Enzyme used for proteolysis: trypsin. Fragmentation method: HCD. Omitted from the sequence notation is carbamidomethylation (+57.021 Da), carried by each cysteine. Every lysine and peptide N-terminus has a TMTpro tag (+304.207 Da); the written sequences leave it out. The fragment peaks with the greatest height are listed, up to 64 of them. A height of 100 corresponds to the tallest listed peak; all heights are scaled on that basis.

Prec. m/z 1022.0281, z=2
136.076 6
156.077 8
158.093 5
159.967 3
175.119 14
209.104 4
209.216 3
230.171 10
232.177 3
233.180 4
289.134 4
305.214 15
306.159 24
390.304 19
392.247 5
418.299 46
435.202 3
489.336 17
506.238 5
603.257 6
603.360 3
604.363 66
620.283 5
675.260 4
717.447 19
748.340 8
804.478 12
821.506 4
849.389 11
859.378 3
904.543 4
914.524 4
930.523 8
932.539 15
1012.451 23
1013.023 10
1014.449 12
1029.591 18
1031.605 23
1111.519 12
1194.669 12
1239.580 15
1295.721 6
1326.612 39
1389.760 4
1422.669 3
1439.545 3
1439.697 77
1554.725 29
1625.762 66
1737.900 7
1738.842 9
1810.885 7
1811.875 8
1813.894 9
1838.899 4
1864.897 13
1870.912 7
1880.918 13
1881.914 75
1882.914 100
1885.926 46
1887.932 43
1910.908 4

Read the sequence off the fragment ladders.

Charge 2+ and m/z 1022.0281 put the neutral mass of the precursor at 2042.042 Da.

From the C-terminus, the y series, with water plus one proton (19.018) as its origin:
y1 175.119: +156.101 = R
y2 306.159: +131.040 = M
y3 435.202: +129.043 = E
y4 506.238: +71.036 = A
y5 620.283: +114.045 = N
y6 748.340: +128.057 = Q
y7 849.389: +101.049 = T
y8 1012.451: +163.062 = Y
y9 1111.519: +99.068 = V
y10 1239.580: +128.061 = Q
y11 1326.612: +87.032 = S
y12 1439.697: +113.085 = L/I
y13 1554.725: +115.028 = D
y14 1625.762: +71.037 = A
Going from the last y ion to the whole peptide (MH+): 417.29 = L/I with the terminal +304.21

From the N-terminus, the b series, with one proton (1.007) as its origin:
b1 418.299: +417.292 = L/I with the terminal +304.21
b2 489.336: +71.037 = A
b3 604.363: +115.027 = D
b4 717.447: +113.084 = L/I
b5 804.478: +87.031 = S
b6 932.539: +128.061 = Q
b7 1031.605: +99.066 = V
b8 1194.669: +163.064 = Y
b9 1295.721: +101.052 = T
b(n) 1737.900: +442.179 = a gap, left open
End of the b ladder to MH+ - H2O: 287.14 = a gap that fits M + R, or T + W (order open)

matched_peptide = IADISQVYTQNAEMR; calculated_mass = 2042.043 Da. Telling L from I takes more than these masses.

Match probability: 99%
Assigned peaks:
imm. Y 136.076
y1-NH3 158.093
y1 175.119
y2-NH3 289.134
whole tag 305.214
y2 306.159
a1 390.304
b1 418.299
y3 435.202
b2 489.336
y4 506.238
y5-NH3 603.257
b3 604.363
y5 620.283
b4 717.447
y6 748.340
b5 804.478
y7 849.389
a6 904.543
b6-H2O 914.524
b6 932.539
y8 1012.451
precursor-H2O²⁺ 1013.023
b7 1031.605
y9 1111.519
b8 1194.669
y10 1239.580
b9 1295.721
y11 1326.612
y12-NH3 1422.669
y12 1439.697
y13 1554.725
y14 1625.762
b13 1737.900